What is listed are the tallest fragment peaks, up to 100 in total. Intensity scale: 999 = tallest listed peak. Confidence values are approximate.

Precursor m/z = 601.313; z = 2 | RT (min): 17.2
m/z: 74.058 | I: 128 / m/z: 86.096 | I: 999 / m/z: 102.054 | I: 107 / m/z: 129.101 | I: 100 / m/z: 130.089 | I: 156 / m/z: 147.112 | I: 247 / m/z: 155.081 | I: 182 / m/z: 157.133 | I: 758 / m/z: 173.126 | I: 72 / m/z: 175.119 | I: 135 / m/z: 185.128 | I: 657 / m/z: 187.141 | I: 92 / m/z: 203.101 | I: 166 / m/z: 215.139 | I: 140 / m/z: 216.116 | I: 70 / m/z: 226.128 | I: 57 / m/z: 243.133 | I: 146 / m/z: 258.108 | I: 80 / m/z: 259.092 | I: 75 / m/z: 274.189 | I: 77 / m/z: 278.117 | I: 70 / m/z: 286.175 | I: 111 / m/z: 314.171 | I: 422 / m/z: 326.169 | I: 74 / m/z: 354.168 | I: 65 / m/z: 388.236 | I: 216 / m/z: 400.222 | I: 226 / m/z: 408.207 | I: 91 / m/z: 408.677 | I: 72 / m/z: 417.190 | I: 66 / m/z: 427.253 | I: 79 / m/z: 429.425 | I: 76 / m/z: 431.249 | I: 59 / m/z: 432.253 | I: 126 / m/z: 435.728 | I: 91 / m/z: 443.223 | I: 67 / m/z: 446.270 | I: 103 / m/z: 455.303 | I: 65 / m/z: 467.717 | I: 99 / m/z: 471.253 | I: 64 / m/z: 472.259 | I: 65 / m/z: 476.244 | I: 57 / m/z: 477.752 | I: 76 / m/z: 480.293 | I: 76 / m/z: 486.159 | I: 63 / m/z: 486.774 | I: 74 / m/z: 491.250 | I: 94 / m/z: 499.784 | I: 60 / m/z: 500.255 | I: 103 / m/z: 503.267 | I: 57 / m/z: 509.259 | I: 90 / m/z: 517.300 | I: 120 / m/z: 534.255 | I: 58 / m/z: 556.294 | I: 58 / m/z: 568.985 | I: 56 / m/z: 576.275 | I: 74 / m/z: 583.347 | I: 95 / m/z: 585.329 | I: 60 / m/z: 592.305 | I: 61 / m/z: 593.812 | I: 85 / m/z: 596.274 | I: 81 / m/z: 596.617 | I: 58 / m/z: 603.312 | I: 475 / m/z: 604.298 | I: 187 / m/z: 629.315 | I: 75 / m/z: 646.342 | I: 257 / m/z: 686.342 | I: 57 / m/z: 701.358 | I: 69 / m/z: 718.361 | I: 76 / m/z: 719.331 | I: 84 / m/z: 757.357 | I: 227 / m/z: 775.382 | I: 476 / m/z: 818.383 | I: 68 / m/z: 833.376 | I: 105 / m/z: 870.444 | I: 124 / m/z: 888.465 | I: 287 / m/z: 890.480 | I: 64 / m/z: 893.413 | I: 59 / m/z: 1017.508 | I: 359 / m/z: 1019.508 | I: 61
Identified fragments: 147.112 y_1 +K, 517.300 y_4 +EQI, 646.342 y_5 +E, 775.382 y_6 +E, 888.465 y_7 +I, 1017.508 y_8 +E, 509.259 y_8++, 185.128 b_2 +AL, 314.171 b_3 +E, 427.253 b_4 +I, 556.294 b_5 +E, 129.101 y_1-H2O, 130.089 y_1-NH3, 629.315 y_5-NH3, 870.444 y_7-H2O, 435.728 y_7-H2O++, 500.255 y_8-H2O++, 157.133 a_2, 286.175 a_3, 592.305 precursor-H2O++, 215.139 internal LE-CO, 243.133 internal LE, 258.108 internal EQ, 259.092 internal EE, 86.096 immonium L/I, 102.054 immonium E
Suggested sequence: ALEIEEEQIK
Conf.: 90%
Not ruled out: none close
Modifications: none
Protein's organism: Methylotuvimicrobium alcaliphilum
Neutral mass: 1200.611 Da
Order taken from the database: A1-L2, E7-I9

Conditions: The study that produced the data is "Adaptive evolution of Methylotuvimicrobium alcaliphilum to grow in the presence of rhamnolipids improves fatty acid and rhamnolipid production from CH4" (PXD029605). The sample was obtained from Methylotuvimicrobium alcaliphilum 20Z. Digestion protease: trypsin. Mass spectrometer used: 6550 iFunnel Q-TOF LC/MS.